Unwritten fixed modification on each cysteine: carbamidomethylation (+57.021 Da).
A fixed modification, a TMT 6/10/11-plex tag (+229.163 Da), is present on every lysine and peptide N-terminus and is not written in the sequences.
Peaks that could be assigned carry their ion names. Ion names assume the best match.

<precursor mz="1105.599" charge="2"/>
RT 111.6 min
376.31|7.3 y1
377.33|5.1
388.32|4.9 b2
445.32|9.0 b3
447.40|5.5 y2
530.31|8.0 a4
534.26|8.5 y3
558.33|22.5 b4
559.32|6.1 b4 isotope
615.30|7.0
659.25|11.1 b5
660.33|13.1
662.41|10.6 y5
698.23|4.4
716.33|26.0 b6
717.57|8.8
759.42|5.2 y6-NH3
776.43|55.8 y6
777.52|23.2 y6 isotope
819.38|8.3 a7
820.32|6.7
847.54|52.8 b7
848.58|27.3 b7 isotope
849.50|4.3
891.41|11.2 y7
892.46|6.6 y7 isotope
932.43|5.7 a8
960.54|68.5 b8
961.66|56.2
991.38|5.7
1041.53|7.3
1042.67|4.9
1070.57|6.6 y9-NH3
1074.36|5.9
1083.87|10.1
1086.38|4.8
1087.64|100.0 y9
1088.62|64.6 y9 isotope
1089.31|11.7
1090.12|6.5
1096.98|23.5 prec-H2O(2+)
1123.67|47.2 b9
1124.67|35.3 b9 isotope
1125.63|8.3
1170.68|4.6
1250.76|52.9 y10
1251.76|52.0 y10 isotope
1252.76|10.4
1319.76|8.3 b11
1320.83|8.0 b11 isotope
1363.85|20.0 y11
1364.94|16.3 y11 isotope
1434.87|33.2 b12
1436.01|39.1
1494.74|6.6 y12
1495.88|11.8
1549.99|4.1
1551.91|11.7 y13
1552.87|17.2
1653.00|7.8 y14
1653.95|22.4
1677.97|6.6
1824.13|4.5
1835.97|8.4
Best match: ASGITGMIYPVDNGASAK (near certain, 99%)
Mods: only the fixed ones; Molecular formula: C91[13C]8H162N22[15N]2O30S; Monoisotopic mass: 2209.1818 Da; Explained intensity: 75%; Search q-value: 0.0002; Protein match: Oxidoreductase (PAPYR_10855, A0ABQ8U529)

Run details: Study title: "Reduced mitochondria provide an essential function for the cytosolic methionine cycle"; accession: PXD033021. Sample organism: Paratrimastix pyriformis. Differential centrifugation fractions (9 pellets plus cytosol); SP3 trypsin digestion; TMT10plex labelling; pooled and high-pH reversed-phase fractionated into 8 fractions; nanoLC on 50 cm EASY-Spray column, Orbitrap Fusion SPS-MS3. Experimental condition: material: cells; tmt channels: differential centrifugation subcellular fractions (LOPIT). Enzyme used for proteolysis: trypsin. The measurements used Orbitrap Fusion as the mass spectrometer and CID for fragmentation. The fragment scans are low resolution (about ±0.5 m/z).